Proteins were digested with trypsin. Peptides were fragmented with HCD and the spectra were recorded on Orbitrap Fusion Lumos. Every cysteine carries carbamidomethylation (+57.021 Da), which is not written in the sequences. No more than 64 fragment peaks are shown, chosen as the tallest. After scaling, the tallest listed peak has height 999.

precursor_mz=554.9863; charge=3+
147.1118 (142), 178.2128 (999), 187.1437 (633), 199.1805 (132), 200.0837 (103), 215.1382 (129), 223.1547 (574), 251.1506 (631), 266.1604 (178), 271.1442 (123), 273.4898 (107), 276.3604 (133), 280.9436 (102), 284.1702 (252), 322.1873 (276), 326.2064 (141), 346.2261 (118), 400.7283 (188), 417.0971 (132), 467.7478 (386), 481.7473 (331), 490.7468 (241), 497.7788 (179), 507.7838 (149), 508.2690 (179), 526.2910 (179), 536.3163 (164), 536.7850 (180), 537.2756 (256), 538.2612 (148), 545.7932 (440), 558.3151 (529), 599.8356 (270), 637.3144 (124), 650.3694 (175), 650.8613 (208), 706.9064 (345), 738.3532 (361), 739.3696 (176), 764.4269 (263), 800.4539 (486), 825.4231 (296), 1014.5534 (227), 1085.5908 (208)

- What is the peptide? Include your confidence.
  HLLTLADVK[+114.0429]HVFR - 0.99

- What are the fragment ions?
  y2 +FR: 322.19
y4 +HV: 558.32
y5 +K[+114.0429]: 800.45
y5(2+): 400.73
y7 +DV: 1014.55
y7(2+): 507.78
y8 +A: 1085.59
y9(2+) +L: 599.84
y10(2+) +T: 650.37
y11(2+) +L: 706.91
b2 +HL: 251.15
b7: 764.43
y4-NH3(2+): 271.14
b3-H2O: 346.23
a2: 223.15

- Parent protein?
  E3 ubiquitin-protein ligase RNF213 (RNF213, Q63HN8), residues 1050 to 1062.

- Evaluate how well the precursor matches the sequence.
  Theory gives m/z 554.9861; the error is then +0.3 ppm.